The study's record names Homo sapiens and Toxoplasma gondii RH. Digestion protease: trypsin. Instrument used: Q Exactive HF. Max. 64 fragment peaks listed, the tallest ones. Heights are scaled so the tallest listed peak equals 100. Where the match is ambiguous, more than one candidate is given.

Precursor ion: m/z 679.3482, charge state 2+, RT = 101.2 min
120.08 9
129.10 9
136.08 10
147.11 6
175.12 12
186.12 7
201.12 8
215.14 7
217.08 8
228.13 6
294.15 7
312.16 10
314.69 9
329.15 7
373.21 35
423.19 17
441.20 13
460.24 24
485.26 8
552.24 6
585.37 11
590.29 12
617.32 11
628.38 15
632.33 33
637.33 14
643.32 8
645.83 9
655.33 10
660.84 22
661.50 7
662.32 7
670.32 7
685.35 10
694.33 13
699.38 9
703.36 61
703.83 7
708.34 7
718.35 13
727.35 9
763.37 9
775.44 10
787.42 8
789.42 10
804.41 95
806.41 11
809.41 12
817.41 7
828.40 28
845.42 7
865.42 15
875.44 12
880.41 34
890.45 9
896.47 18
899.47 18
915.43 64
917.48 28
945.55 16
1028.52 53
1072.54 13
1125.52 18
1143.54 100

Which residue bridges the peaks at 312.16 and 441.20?
Observed difference: 129.04. Matching residue: glutamate (E). Residue mass: 129.04.

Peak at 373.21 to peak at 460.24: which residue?
The gap comes to 87.03. The residue that fits is serine (S), residue mass 87.03.

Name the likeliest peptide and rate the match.
1. (pyro)-QLSELTATASPEK - very strong, 99%

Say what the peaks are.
{"804.41": "y8", "703.36": "y7", "1028.52": "y10-18", "373.21": "y3", "632.33": "y6", "460.24": "y4", "423.19": "b4-18", "637.33": "b6-18", "441.20": "b4", "809.41": "b8-18", "312.16": "b3", "655.33": "b6", "685.35": "y7-18", "129.10": "y1-18", "147.11": "y1"}

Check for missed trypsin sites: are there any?
Count: 0.

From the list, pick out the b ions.
b3, b4 and b6.

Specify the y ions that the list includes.
y1, y3, y4, y6, y7 and y8.

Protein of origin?
phenylalanine--tRNA ligase (BN1205_062610, B9PWD9, Toxoplasma gondii), residues 174 to 186.